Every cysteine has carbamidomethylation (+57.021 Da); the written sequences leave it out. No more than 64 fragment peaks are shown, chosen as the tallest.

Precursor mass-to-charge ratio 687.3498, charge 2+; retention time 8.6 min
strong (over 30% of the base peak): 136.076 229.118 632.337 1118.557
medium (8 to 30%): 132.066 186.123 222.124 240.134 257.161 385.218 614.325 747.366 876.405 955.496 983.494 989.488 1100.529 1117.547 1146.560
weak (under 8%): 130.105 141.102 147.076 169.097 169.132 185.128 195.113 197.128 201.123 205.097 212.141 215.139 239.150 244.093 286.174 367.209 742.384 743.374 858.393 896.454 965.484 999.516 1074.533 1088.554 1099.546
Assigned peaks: y_6 (632.337), y_7 +D (747.366), y_8 +E (876.405), y_9 +L (989.488), y_10 +Q (1117.547), b_3 +AGK (257.161), b_4 +Q (385.218), b_9 (955.496), y_6-H2O (614.325), y_8-H2O (858.393), y_10-H2O (1099.546), y_10-NH3 (1100.529), b_3-H2O (239.150), b_3-NH3 (240.134), b_4-H2O (367.209), int(TLA) (286.174)
Leading candidate: AGKQLEDGRTLAD (prob. 90%)
PTMs: none
Chemical formula: C56H96N18O22
Monoisotopic mass: 1372.6947 Da
Precursor error: -7.0 ppm
Share of listed intensity explained: 33%
Cleavages seen: 6 of 12
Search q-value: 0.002
Observed mass: 1372.685 Da
Residues whose order the peaks leave open: A1-K3, G8-R9, T10-D13

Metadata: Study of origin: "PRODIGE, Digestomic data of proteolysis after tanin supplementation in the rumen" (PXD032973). Species: Medicago x varia. These peptides were analyzed without prior protease digestion.